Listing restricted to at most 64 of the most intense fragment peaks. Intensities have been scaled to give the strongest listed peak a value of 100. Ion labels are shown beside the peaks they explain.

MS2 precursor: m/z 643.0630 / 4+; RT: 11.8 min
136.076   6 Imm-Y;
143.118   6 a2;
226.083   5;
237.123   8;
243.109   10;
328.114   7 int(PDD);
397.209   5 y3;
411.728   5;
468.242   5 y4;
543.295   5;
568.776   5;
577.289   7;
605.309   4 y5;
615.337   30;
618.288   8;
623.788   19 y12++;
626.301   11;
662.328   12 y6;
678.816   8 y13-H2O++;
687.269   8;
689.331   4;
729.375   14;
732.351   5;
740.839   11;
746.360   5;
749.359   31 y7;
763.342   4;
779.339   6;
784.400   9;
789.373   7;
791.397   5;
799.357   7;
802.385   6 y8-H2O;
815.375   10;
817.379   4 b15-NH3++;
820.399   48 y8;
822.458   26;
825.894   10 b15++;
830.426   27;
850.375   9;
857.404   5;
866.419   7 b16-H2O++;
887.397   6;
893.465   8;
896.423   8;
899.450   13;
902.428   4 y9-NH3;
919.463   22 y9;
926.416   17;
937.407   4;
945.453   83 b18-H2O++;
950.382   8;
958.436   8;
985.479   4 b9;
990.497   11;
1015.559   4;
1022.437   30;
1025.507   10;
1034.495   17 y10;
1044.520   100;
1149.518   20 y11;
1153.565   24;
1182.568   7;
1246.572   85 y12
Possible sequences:
1. AVYAGEHEKPLQPDDVASGHASYK (confidence 0.90)
Chemical formula: C113H169N31O38; Calculated mass: 2568.2245 Da; Precursor mass error: -0.6 ppm; Matched intensity: 45%; Backbone bonds with an ion: 11 of 23; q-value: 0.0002

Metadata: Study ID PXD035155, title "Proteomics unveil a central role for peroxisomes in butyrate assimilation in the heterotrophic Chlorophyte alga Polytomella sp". organism=Polytomella sp. SAG 198.80. Sample details: strain: SAG 198.80; material: cells; medium: HAP medium with acetate (1 gC/L); time: exponential growth phase. Proteins were cut into peptides with trypsin. Note that the instrument was Q Exactive HF.